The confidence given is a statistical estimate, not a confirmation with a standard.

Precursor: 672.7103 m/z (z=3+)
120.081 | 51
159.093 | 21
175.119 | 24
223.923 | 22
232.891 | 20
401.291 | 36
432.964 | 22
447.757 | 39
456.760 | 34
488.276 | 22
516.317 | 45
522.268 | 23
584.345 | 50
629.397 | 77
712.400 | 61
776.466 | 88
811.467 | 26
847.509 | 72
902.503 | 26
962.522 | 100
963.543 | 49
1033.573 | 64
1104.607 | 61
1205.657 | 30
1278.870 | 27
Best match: EGK(+57.02)IVQVTAADAFLDLIR (0.35); or (+57.02)-EGKIVQVTAADAFLDLIR (0.20); or E(+57.02)GKIVQVTAADAFLDLIR (0.10); or anything else (0.35)
Positional isomers that this scan does not fully resolve.
Measured neutral mass: 2015.109 Da
Assigned peaks (first sequence):
ion	m/z
F immonium	120.081
y1	175.119
y3	401.291
b8-H2O^2	447.757
b8^2	456.760
y4	516.317
b5	584.345
y5	629.397
b6	712.400
y6	776.466
b7	811.467
y7	847.509
y8	962.522
y9	1033.573
y10	1104.607
y11	1205.657

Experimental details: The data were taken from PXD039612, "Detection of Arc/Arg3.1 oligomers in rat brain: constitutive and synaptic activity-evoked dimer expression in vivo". Taxonomy: Rattus norvegicus. The enzyme used for digestion was trypsin. Recorded with HCD fragmentation (instrument: Orbitrap Exploris 480).